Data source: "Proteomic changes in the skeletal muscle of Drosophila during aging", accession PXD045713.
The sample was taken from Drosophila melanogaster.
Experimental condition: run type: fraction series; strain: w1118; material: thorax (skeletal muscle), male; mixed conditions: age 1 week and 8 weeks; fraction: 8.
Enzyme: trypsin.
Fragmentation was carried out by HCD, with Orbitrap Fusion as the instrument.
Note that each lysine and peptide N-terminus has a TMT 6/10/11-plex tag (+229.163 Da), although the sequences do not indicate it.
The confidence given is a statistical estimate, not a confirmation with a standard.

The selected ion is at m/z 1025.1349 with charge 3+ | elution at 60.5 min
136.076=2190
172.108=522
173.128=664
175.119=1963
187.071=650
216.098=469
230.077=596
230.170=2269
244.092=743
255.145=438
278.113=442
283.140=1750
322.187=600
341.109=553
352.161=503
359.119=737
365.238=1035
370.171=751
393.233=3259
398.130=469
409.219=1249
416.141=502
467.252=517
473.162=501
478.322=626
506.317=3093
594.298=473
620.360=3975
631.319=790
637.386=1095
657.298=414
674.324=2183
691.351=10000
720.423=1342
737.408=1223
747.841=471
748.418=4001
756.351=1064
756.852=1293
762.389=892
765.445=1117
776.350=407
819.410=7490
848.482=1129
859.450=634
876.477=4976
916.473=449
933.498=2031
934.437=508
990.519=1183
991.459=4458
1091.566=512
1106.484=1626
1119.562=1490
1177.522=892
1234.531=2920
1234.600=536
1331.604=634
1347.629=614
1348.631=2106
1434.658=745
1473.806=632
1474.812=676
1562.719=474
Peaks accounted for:
y1 +R 175.119
y2 +F 322.187
y3 +S 409.219
y5 +GQ 594.298
y6 +P 691.351
y7 +A 762.389
y8 +G 819.410
y9 +D 934.437
y10 +G 991.459
y11 +D 1106.484
y12 +A 1177.522
y14 +LG 1347.629
y14²⁺ 674.324
y15 +S 1434.658
y17 +GA 1562.719
b1 +Y 393.233
b2 +L 506.317
b3 +N 620.360
b4 +Q 748.418
b5 +Q 876.477
b6 +G 933.498
b7 +G 990.519
b8 +E 1119.562
b9 +D 1234.600
b10 +N 1348.631
b5-NH3 859.450
b6-NH3 916.473
b10-NH3 1331.604
a1 365.238
a2 478.322
a4 720.423
a5 848.482
a8 1091.566
internal GE 187.071
internal QS 216.098
internal DN 230.077
internal GGE 244.092
internal NY 278.113
internal PGQ 283.140
internal EDN-H2O 341.109
internal EDN 359.119
internal PGQS 370.171
internal GEDN 416.141
imm Y 136.076
whole tag 230.170
Assignment: YLNQQGGEDNYGASLGADGDGAPGQSFR - 90%
Mass error: -6.0 ppm | Share of listed intensity explained: 83% | Bond coverage: 24 of 27 | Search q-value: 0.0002 | Protein: Protein kinase C (Pkc98E, P13678) | Protein positions: 329-356 | Species: Drosophila melanogaster | Observed mass: 3072.383 Da